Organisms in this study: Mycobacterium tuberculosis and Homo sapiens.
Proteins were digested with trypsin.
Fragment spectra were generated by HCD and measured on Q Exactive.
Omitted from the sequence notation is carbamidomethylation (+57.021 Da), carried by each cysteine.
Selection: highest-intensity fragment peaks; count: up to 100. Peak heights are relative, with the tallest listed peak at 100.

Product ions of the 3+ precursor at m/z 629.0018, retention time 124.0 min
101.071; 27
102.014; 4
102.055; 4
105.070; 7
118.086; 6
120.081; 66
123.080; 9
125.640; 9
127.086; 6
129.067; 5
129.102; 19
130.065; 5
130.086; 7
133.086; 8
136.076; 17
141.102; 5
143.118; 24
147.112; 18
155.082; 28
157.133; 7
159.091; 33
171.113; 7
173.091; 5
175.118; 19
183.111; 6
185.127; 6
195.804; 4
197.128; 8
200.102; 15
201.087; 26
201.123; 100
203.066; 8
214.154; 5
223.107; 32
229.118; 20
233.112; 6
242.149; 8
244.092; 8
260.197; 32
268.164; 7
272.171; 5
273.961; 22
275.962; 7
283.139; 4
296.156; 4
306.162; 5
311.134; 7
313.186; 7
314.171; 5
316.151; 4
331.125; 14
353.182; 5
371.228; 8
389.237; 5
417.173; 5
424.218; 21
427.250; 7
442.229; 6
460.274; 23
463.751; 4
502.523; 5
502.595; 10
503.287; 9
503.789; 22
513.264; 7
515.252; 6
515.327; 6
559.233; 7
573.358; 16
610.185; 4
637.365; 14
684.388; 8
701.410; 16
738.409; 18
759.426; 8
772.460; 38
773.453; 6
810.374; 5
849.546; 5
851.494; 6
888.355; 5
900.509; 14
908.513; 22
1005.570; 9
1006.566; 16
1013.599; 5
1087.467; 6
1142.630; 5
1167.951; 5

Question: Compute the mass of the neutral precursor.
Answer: The m/z less the proton mass (1.00728), all multiplied by 3, is 1883.984 Da.

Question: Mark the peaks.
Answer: 147.112 -> y1 +K | 260.197 -> y2 +L | 389.237 -> y3 +E | 460.274 -> y4 +A | 573.358 -> y5 +I | 701.410 -> y6 +Q | 772.460 -> y7 +A | 900.509 -> y8 +Q | 1013.599 -> y9 +L | 1142.630 -> y10 +E | 229.118 -> b2 +DL | 316.151 -> b3 +S | 559.233 -> b5 +DQ | 129.102 -> y1-H2O | 130.086 -> y1-NH3 | 371.228 -> y3-H2O | 684.388 -> y6-NH3 | 201.123 -> a2 | 313.186 -> int QIA | 314.171 -> int IAE | 331.125 -> int SDQ | 427.250 -> int IAEL | 442.229 -> int QIAE | 101.071 -> imm. Q | 102.055 -> imm. E

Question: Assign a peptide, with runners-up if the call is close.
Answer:
1. DLSDQIAELQAQIAELK 99%

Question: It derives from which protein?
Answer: Myosin-9 (MYH9, P35579, Homo sapiens), residues 1059 to 1075.